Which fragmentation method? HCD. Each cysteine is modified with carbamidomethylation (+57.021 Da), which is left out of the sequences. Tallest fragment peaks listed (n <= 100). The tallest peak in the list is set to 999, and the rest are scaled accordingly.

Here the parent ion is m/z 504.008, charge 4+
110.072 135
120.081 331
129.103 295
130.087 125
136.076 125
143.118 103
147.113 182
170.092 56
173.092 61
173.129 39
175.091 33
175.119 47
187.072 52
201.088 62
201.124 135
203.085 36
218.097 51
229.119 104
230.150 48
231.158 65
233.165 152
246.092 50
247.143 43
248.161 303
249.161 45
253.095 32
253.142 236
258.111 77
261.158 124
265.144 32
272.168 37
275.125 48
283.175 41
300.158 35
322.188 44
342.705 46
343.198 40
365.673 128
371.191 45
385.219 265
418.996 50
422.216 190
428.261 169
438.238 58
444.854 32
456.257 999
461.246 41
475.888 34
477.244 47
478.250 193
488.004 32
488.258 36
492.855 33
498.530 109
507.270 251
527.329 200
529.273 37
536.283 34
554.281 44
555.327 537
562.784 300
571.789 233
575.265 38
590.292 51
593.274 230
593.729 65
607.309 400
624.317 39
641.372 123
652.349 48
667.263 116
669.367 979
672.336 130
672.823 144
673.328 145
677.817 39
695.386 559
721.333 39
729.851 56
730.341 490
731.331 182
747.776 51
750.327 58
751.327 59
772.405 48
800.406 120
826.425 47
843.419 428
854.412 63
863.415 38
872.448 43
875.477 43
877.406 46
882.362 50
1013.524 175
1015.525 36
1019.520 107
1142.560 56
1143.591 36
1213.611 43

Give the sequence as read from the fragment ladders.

With m/z 504.008 and charge 4+, the precursor has a neutral mass of 2012.003 Da.

y-ion series, C-terminus onward, starting at 19.018 (water plus a proton):
y1 147.113: +128.095 = K
y2 248.161: +101.048 = T
y4 478.250: +230.089 = a gap that may be E + T, or M + V (this step gives no order)
y5 593.274: +115.024 = D
y6 730.341: +137.067 = H
y7 843.419: +113.078 = L/I
y9 1013.524: +170.105 = a gap that may be A + V, or G + L/I (this step gives no order)
y10 1142.560: +129.036 = E
y11 1213.611: +71.051 = A
Subtract the last y ion from the whole peptide (MH+): 799.40 = a gap that this step does not resolve

b ladder as read from the N-terminus, with a proton (1.007) as the base:
b? 385.219: +384.212 = a gap that this step does not resolve
b? 456.257: +71.038 = A
b? 555.327: +99.070 = V
b? 669.367: +114.040 = N
b? 800.406: +131.039 = M

So far the sequence reads [gap 384.212]AVNMAE[gap 170.105]LHD[gap 230.089]TK, with masses in place of the unread parts. L is written for L/I.

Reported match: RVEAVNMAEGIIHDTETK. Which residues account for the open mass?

RVE weighs 384.212, for the gap of 384.212.
GI weighs 170.106, for the gap of 170.105.
TE weighs 230.090, for the gap of 230.089.
Calculated mass 2012.000 Da; observed 2012.003 Da.

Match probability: 0.99
Fragment assignments:
| m/z | ion |
|---|---|
| 147.113 | y1+ +K |
| 248.161 | y2+ +T |
| 478.250 | y4+ +TE |
| 593.274 | y5+ +D |
| 730.341 | y6+ +H |
| 365.673 | y6++ |
| 843.419 | y7+ +I |
| 422.216 | y7++ |
| 1013.524 | y9+ +GI |
| 507.270 | y9++ |
| 1142.560 | y10+ +E |
| 571.789 | y10++ |
| 1213.611 | y11+ +A |
| 607.309 | y11++ |
| 672.823 | y12++ +M |
| 729.851 | y13++ +N |
| 385.219 | b3+ +RVE |
| 456.257 | b4+ +A |
| 555.327 | b5+ +V |
| 669.367 | b6+ +N |
| 800.406 | b7+ +M |
| 129.103 | y1-H2O+ |
| 130.087 | y1-NH3+ |
| 230.150 | y2-H2O+ |
| 575.265 | y5-H2O+ |
| 562.784 | y10-H2O++ |
| 721.333 | y13-NH3++ |
| 438.238 | b4-H2O+ |
| 652.349 | b6-NH3+ |
| 854.412 | b8-NH3+ |
| 428.261 | a4+ |
| 527.329 | a5+ |
| 641.372 | a6+ |
| 173.092 | internal EA-CO |
| 175.091 | internal MA-CO |
| 187.072 | internal EG |
| 201.088 | internal EA |
| 201.124 | internal VE-CO |
| 203.085 | internal MA |
| 218.097 | internal NM-CO |
| 229.119 | internal VE |
| 246.092 | internal NM |
| 253.095 | internal HD |
| 258.111 | internal AEG |
| 300.158 | internal VEA |
| 371.191 | internal AEGI |
| 110.072 | immonium H |
| 673.328 | y12++ iso1 |